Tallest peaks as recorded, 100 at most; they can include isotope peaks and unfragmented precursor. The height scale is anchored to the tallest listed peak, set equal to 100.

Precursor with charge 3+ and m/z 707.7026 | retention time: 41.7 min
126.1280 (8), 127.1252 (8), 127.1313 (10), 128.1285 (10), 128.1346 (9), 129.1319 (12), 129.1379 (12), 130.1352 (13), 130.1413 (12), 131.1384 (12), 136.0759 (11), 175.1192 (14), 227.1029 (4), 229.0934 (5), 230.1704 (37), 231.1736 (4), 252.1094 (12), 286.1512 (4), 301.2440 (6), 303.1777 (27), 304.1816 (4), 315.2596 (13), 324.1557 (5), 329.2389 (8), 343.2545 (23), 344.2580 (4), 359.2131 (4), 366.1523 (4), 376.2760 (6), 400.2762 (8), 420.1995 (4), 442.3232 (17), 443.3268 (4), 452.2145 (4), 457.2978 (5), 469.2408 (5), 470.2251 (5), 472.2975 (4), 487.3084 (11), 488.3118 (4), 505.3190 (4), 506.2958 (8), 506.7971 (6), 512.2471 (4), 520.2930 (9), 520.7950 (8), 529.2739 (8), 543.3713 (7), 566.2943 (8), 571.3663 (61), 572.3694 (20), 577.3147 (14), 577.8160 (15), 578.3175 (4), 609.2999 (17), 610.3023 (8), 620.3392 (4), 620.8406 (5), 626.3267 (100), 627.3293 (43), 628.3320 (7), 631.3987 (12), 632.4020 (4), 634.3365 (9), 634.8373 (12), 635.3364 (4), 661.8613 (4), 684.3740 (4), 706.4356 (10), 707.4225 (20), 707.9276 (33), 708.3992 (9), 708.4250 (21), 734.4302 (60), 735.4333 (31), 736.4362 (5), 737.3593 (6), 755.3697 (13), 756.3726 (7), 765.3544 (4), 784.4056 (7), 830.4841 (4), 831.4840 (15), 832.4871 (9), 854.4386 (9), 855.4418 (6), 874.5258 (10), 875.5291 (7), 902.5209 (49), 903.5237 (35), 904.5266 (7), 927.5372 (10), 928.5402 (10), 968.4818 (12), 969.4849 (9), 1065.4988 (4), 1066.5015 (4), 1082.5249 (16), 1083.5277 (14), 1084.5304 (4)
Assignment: [TMT6plex]-IVEYPAHNNVEPPEQR (0.99)
Elemental formula: C91[13C]4H146N25[15N]O29; Mass error: +0.3 ppm; Share of listed intensity explained: 81%; Cleavages seen: 14 of 15; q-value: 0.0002; Organism: Drosophila melanogaster; Precursor neutral mass: 2120.086 Da
Peak assignments:
126.1280  reporter
127.1252  reporter
127.1313  reporter
128.1285  reporter
128.1346  reporter
129.1319  reporter
129.1379  reporter
130.1352  reporter
130.1413  reporter
131.1384  reporter
136.0759  Imm-Y
175.1192  y1
227.1029  int EP
229.0934  int NN
230.1704  tag ion
231.1736  tag ion M+1
252.1094  int HN
286.1512  y2-NH3
303.1777  y2
304.1816  y2 M+1
315.2596  a1
324.1557  int EPP
343.2545  b1
344.2580  b1 M+1
366.1523  int HNN
420.1995  int PAHN
442.3232  b2
443.3268  b2 M+1
452.2145  int PPEQ
512.2471  y4-NH3
520.2930  b7(2+)
520.7950  b7(2+) M+1
529.2739  y4
543.3713  a3
571.3663  b3
572.3694  b3 M+1
577.3147  b8(2+)
577.8160  b8(2+) M+1
578.3175  b8(2+) M+2
609.2999  y5-NH3
610.3023  y5-NH3 M+1
626.3267  y5
627.3293  y5 M+1
628.3320  y5 M+2
634.3365  b9(2+)
634.8373  b9(2+) M+1
635.3364  b9(2+) M+2
706.4356  a4
734.4302  b4
735.4333  b4 M+1
736.4362  b4 M+2
737.3593  y6-H2O
755.3697  y6
756.3726  y6 M+1
831.4840  b5
832.4871  b5 M+1
854.4386  y7
855.4418  y7 M+1
874.5258  a6
875.5291  a6 M+1
902.5209  b6
903.5237  b6 M+1
904.5266  b6 M+2
968.4818  y8
969.4849  y8 M+1
1065.4988  y9-NH3
1066.5015  y9-NH3 M+1
1082.5249  y9
1083.5277  y9 M+1
1084.5304  y9 M+2

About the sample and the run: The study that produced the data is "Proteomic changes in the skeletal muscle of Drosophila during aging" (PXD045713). The origin of the sample is Drosophila melanogaster. Sample details: run type: fraction series; strain: w1118; material: thorax (skeletal muscle), male; mixed conditions: age 1 week and 8 weeks; fraction: 12. Protease for the digest: trypsin. Fragment spectra were generated by HCD and measured on Orbitrap Fusion.